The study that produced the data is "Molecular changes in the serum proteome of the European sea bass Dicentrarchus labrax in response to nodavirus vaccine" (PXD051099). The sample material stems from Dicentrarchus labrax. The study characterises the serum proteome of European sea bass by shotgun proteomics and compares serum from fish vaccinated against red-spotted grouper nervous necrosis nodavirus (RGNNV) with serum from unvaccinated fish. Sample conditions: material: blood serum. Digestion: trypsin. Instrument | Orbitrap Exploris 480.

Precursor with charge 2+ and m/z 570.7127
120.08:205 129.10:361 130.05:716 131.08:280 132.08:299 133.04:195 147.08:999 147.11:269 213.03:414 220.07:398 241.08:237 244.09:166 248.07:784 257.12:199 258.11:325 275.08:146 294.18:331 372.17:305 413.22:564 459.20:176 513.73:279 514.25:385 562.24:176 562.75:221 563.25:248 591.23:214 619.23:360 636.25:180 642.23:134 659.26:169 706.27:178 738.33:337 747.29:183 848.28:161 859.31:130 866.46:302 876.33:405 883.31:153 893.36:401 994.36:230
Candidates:
* SC[+57.0215]SFHSC[+57.0215]QQ - firm, 99%
Mods: carbamidomethylation on C2 and carbamidomethylation on C7
Chemical formula: C44H65N15O17S2
Share of listed intensity explained: 54%
Bond coverage: 5 of 8
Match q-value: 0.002
Specificity: one end was not made by the enzyme
Assigned peaks:
| m/z | ion |
|---|---|
| 120.08 | immonium F |
| 130.05 | y(1)-NH3 |
| 133.04 | immonium C(cam) |
| 147.08 | y(1) |
| 220.07 | a(2) |
| 248.07 | b(2) |
| 257.12 | y(2)-H2O |
| 258.11 | y(2)-NH3 |
| 372.17 | int(SFH) |
| 459.20 | int(SFHS) |
| 591.23 | a(5) |
| 619.23 | b(5) |
| 642.23 | y(5)-NH3 |
| 659.26 | y(5) |
| 706.27 | b(6) |
| 848.28 | b(7)-H2O |
| 876.33 | y(7)-NH3 |
| 893.36 | y(7) |
| 994.36 | b(8) |